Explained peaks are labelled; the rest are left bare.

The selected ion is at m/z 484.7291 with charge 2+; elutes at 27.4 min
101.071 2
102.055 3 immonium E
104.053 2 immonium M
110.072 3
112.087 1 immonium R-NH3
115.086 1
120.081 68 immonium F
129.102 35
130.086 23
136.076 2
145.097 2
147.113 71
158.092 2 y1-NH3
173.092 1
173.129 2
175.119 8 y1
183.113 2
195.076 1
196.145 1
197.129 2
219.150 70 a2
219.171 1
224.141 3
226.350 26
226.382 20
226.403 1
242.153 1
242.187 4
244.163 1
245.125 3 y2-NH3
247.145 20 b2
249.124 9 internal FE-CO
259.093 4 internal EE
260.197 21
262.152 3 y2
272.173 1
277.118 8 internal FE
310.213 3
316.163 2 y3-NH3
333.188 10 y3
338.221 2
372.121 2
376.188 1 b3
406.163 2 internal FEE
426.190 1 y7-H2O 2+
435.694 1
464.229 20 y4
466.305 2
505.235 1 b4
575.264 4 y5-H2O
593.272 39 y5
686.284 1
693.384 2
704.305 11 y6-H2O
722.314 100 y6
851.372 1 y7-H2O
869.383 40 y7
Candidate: VFEEMASR (firm, 99%)
Chemical formula: C41H65N11O14S | Explained intensity: 64% | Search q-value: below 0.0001 | Protein match: Glucocorticoid-induced transcript 1 protein (GLCCI1, Q86VQ1) | Residues: 428-435 | Organism: Homo sapiens | Order not fixed by the main ion series: none

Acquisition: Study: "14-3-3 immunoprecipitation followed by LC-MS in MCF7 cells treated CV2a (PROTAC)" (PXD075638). Taxonomy: Homo sapiens. Recorded for this sample: strain: MCF7; material: cells; extract: pan-14-3-3 immunoprecipitation. Protein digestion was performed with trypsin. Instrument and fragmentation method: Orbitrap Exploris 480, HCD.